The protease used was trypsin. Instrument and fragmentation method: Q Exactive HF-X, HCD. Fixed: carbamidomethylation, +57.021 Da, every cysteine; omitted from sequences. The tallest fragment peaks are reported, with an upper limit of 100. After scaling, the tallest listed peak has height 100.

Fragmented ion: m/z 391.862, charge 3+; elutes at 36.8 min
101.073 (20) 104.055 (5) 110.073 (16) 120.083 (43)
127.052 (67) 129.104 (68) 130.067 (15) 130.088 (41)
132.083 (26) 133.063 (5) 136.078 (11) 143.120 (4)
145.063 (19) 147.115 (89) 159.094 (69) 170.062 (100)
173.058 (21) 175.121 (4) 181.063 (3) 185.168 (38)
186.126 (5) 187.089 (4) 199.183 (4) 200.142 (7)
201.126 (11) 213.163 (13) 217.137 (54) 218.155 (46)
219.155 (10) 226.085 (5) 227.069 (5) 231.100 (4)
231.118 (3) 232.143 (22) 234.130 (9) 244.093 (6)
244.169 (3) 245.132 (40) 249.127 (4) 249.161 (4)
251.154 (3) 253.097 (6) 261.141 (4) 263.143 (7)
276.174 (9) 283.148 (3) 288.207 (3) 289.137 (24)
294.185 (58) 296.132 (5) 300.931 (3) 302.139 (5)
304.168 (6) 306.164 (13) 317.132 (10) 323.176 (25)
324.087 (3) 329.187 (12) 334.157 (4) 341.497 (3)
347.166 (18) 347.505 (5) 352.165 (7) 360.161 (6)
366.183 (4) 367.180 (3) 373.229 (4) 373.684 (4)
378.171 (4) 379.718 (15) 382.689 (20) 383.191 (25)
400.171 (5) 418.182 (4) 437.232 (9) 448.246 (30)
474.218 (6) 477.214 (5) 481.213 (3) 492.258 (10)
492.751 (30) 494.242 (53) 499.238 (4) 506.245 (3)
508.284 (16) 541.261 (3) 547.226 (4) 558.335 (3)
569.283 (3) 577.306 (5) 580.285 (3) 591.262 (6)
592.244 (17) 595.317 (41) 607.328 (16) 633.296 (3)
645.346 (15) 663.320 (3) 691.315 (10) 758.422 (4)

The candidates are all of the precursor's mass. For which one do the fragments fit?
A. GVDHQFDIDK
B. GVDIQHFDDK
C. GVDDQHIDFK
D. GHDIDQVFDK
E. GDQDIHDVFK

E

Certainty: 99%
Ion assignments: 101.073 -> immonium Q, 110.073 -> immonium H, 120.083 -> immonium F, 129.104 -> y1-H2O, 130.088 -> y1-NH3, 145.063 -> a2, 147.115 -> y1, 173.058 -> b2, 276.174 -> y2-H2O, 294.185 -> y2, 323.176 -> y5++, 352.165 -> int. HDV, 366.183 -> int. DIH, 379.718 -> y6++, 437.232 -> y7++, 481.213 -> int. DIHD, 492.258 -> y8-H2O++, 492.751 -> y8-NH3++, 494.242 -> int. QDIH, 499.238 -> int. HDVF, 508.284 -> y4, 645.346 -> y5